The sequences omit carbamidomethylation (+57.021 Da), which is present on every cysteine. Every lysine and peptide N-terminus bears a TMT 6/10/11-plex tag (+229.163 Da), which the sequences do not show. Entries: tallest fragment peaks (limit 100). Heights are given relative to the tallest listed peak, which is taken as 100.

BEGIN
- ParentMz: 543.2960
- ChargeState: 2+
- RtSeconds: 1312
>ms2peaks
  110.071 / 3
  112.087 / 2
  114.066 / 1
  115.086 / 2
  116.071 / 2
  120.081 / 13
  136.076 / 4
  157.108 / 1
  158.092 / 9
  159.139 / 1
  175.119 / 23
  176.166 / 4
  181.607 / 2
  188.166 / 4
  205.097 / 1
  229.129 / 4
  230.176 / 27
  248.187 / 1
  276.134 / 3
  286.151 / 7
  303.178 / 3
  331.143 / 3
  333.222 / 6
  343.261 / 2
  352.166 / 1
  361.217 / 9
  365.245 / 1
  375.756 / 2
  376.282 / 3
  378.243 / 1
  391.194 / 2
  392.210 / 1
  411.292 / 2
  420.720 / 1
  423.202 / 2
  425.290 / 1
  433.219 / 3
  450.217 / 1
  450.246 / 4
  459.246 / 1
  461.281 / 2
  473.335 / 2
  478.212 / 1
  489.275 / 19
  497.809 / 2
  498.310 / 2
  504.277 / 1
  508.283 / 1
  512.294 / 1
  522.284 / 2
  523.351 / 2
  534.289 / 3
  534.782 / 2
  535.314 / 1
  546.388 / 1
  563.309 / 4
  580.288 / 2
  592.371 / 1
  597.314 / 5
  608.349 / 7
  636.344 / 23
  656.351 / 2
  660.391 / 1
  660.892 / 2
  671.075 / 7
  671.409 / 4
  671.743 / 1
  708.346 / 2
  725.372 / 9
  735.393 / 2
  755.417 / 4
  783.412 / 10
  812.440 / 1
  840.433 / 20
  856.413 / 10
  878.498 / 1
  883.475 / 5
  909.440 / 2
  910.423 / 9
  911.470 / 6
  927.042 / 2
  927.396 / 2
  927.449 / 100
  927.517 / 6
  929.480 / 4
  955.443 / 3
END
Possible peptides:
  MQFFGAR [confident]
Modified residues: only the fixed ones; Monoisotopic mass: 1084.5691 Da; Precursor mass error: +7.7 ppm; Share of listed intensity explained: 45%; Neutral mass: 1084.577 Da; Stretches of unproven order: none
Fragment assignments: 175.119 (y1); 636.344 (b3); 840.433 (b5); 489.275 (b2); 120.081 (immonium F); 783.412 (b4); 361.217 (b1); 158.092 (y1-NH3); 725.372 (y6); 608.349 (a3); 286.151 (y3-NH3); 911.470 (b6); 333.222 (a1); 883.475 (a6); 597.314 (y5); 755.417 (a4); 229.129 (y2-NH3); 450.246 (y4); 433.219 (y4-NH3); 534.289 (prec-H2O++); 303.178 (y3); 276.134 (internal QF); 708.346 (y6-NH3); 461.281 (a2); 580.288 (y5-NH3); 534.782 (prec-NH3++); 423.202 (internal QFF); 112.087 (immonium R-NH3); 352.166 (internal FFG); 205.097 (internal FG); 157.108 (y1-H2O); 812.440 (a5)

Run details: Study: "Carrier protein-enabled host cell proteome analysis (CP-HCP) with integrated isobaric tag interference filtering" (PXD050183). Source organism: Escherichia coli. Conditions of this sample: strain: DH5-alpha; material: cell lysate digest; medium: LB broth. The proteins underwent trypsin digestion. Instrument used: Orbitrap Fusion. Fragmentation used: HCD.